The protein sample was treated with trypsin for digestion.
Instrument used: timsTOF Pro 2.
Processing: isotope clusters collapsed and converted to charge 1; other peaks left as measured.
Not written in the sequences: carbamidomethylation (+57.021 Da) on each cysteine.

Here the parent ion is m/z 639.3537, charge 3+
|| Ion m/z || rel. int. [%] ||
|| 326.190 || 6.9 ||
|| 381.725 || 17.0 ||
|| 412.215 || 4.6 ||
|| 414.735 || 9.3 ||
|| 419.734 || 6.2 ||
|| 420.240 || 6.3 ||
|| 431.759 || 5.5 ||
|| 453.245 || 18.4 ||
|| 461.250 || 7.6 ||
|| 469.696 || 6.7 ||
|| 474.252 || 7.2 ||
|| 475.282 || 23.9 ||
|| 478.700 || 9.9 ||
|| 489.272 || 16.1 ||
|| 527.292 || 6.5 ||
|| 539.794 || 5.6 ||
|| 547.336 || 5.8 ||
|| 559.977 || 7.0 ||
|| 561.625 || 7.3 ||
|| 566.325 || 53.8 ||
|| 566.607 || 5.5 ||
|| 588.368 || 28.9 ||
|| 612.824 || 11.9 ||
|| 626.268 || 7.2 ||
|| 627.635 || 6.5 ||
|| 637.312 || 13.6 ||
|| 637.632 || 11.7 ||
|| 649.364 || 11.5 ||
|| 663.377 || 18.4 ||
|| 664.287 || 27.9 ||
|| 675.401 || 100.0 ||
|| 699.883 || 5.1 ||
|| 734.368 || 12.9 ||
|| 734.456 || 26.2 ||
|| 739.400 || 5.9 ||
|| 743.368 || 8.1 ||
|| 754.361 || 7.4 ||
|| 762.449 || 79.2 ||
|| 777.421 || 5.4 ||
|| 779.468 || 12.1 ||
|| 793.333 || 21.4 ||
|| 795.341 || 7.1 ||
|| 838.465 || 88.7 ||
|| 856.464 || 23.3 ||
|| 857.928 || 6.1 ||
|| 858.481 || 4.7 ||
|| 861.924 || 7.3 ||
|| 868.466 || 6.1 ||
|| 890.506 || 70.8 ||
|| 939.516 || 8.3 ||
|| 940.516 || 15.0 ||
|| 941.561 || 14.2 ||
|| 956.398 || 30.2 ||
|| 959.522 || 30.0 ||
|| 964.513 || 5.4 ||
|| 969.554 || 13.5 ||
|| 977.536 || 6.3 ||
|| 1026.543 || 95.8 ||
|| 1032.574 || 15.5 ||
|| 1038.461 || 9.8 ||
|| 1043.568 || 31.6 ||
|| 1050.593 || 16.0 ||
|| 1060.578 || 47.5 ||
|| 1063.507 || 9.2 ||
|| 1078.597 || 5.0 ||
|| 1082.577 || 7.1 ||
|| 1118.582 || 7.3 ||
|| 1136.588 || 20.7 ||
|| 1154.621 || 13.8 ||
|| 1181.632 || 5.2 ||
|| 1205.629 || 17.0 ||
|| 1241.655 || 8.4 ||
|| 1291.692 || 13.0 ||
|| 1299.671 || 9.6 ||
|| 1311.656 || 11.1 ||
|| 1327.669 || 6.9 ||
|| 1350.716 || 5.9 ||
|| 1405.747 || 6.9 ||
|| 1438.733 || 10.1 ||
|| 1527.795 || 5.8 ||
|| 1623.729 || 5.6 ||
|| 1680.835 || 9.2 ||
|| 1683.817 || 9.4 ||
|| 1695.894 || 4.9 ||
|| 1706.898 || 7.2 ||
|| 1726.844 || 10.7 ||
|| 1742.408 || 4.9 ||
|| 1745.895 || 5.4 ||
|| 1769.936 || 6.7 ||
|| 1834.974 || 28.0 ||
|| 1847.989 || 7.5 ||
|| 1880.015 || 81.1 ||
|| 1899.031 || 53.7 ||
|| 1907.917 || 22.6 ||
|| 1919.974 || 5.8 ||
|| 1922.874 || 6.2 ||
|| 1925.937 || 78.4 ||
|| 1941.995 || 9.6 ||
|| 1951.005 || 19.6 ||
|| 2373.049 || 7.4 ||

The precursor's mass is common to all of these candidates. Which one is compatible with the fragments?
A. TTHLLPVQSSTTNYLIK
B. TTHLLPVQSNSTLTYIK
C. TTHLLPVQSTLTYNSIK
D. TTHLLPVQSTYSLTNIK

Answer: D (TTHLLPVQSTYSLTNIK). Matched b and y ions per candidate: 13 for A, 13 for B, 17 for C and 20 for D.

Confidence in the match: 99%
Identified fragments:
381.725: b7++
412.215: internal PVQS
419.734: y7++
420.240: y7++ isotope
453.245: b4
461.250: y8-H2O++
475.282: y4
489.272: b9++
539.794: b10++
566.325: b5
588.368: y5
612.824: b11-NH3++
663.377: b6
675.401: y6
734.456: a7
762.449: b7
838.465: y7
890.506: b8
939.516: y8
959.522: b9-H2O
977.536: b9
1026.543: y9
1050.593: a10
1060.578: b10-H2O
1078.597: b10
1136.588: y10-H2O
1241.655: b11
1311.656: b12-NH3
1350.716: y12
1769.936: b16